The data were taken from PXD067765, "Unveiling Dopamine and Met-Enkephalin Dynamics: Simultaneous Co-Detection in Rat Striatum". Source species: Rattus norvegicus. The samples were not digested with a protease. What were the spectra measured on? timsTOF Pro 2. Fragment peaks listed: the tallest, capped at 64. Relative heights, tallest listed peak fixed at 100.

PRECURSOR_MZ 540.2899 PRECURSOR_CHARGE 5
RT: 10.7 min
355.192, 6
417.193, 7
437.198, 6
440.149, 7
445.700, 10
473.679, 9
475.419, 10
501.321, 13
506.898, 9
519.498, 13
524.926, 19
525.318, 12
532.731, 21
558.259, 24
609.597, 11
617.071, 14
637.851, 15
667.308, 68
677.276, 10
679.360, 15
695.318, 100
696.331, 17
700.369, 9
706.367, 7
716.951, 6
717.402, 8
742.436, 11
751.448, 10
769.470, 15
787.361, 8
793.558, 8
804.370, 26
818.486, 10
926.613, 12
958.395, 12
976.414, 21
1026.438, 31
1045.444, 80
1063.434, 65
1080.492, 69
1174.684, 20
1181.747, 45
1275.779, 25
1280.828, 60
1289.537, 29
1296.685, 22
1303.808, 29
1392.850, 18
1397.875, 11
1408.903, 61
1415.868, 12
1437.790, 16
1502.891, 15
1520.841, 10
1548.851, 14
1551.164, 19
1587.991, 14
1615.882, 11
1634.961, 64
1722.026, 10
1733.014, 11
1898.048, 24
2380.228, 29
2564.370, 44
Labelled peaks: 926.613 [y8], 1181.747 [y10 +VR], 1280.828 [y11 +V], 1408.903 [y12 +Q], 769.470 [y13^2 +E], 1634.961 [y14 +P], 1722.026 [y15 +S], 558.259 [b5], 695.318 [b6 +H], 976.414 [b9 +HGS], 1063.434 [b10 +S], 1289.537 [b12 +PE], 2380.228 [b21], 1296.685 [b23^2 +VI], 1520.841 [y13-NH3], 677.276 [b6-H2O], 958.395 [b9-H2O], 1045.444 [b10-H2O], 667.308 [a6], 696.331 [b6 13C]
Best hit: SERANHHGSSPEQVVRPKVRKVIS
Probability correct: 90%
Other contenders: none
Theoretical neutral mass: 2696.4583 Da; Cleavages seen: 11 of 23; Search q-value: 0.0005; Taxon: Rattus norvegicus; Residues the ladder does not order: S1-N5, H7-S9, V15-R16, P17-K21, V22-I23